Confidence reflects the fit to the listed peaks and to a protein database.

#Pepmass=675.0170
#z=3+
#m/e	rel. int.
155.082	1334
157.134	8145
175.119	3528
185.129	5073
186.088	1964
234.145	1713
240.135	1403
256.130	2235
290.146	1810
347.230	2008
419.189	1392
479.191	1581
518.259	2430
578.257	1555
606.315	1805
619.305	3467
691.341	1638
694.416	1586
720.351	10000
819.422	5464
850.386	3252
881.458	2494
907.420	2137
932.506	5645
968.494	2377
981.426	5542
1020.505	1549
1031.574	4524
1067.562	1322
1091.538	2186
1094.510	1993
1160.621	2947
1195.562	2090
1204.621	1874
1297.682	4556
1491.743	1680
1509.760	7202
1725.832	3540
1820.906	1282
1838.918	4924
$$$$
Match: ALLTDPDHEVLVTTVEDR, 99%
Calculated monoisotopic mass: 2022.0269 Da
Explained intensity: 70%
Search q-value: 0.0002
From protein: Methoxymalonate biosynthesis protein (SRIMR7_12715, A0ABY3YZ74)
Location: 234-251
Organism: Streptomyces rimosus
Residues the ladder does not order: A1-L2, T4-D5, P6-D7
Interpreted peaks:
| m/z | ion |
|---|---|
| 157.134 | a2 |
| 175.119 | y1 |
| 185.129 | b2 |
| 290.146 | y2 |
| 419.189 | y3 |
| 479.191 | int PDHE |
| 518.259 | y4 |
| 578.257 | int PDHEV |
| 619.305 | y5 |
| 691.341 | int PDHEVL |
| 720.351 | y6 |
| 819.422 | y7 |
| 932.506 | y8 |
| 1031.574 | y9 |
| 1091.538 | b10 |
| 1160.621 | y10 |
| 1204.621 | b11 |
| 1297.682 | y11 |
| 1491.743 | y13-H2O |
| 1509.760 | y13 |
| 1725.832 | y15 |
| 1820.906 | y16-H2O |
| 1838.918 | y16 |

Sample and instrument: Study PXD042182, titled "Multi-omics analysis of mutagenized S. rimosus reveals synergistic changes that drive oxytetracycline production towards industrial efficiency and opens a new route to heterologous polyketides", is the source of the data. Sample origin: Streptomyces rimosus subsp. rimosus. Sample details: material: cells. Digestion was done with trypsin. The data come from Q Exactive HF. Where isotope peaks gave a fragment's charge, it was converted to its singly charged m/z.